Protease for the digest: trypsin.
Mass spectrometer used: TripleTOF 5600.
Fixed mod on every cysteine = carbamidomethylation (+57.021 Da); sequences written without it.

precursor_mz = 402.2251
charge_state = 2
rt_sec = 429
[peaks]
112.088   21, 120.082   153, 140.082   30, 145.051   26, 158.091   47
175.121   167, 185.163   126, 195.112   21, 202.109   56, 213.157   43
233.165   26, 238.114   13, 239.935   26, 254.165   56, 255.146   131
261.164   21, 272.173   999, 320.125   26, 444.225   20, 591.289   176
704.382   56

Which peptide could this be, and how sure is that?
1. VLFGDPR | very strong, 99%

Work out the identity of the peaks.
y2 272.173; y5 591.289; y1 175.121; Imm-F 120.082; y2-NH3 255.146; a2 185.163; y6 704.382; y2-H2O 254.165; y1-NH3 158.091; b2 213.157; internal-LF-CO 233.165; internal-FGD 320.125; Imm-R-NH3 112.088; internal-LF 261.164; y4 444.225

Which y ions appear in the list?
y1, y2, y4, y5 and y6.